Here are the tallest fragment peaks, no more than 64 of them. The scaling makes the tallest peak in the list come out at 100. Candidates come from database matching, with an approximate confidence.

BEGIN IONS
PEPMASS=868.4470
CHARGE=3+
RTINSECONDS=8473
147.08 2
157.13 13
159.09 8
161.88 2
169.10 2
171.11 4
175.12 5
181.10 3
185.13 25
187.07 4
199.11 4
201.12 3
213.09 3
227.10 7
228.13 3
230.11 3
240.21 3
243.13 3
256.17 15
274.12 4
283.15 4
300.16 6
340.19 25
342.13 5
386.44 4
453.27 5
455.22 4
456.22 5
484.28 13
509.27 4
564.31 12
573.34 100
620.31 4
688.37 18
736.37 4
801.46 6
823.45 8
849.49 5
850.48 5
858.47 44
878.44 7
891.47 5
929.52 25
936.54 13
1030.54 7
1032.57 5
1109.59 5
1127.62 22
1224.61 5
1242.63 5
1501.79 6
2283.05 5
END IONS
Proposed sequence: ALALDPEIIFYDDPTAGLDPITSR (prob. 99%)
Chemical formula: C118H183N27O39 | Theoretical neutral mass: 2602.3166 Da | Precursor error: +1.0 ppm | Share of listed intensity explained: 81% | From protein: ABC transporter ATP-binding protein (B9G79_00625, A0A1Z3N417) | Position in protein: 153-176 | Residues the ladder does not order: A1-L2, L4-D5, P6-I8, F10-D12, P20-S23
Annotation: 175.12 (y1), 573.34 (y5), 688.37 (y6), 801.46 (y7), 858.47 (y8), 929.52 (y9), 1030.54 (y10), 1127.62 (y11), 564.31 (y11^2), 1242.63 (y12), 185.13 (b2), 256.17 (b3), 484.28 (b5), 823.45 (b8), 936.54 (b9), 1109.59 (y11-H2O), 1224.61 (y12-H2O), 157.13 (a2), 171.11 (internal GL), 181.10 (internal PT-H2O), 199.11 (internal PT), 213.09 (internal DP), 227.10 (internal PE), 243.13 (internal EI), 300.16 (internal ALD), 340.19 (internal PEI), 342.13 (internal DPE), 453.27 (internal PEII), 455.22 (internal LDPE)

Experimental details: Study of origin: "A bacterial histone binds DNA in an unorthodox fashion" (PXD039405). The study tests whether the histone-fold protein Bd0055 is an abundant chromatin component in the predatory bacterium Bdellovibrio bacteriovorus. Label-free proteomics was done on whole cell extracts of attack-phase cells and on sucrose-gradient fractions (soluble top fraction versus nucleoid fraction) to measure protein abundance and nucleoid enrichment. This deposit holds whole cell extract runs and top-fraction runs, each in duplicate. Sample details: organism: Bdellovibrio bacteriovorus; material: cells; extract: whole cell extract; method: Q Exactive, HCD, 120 min gradient. Peptides were generated by digestion with trypsin. MS2 fragmentation method: HCD.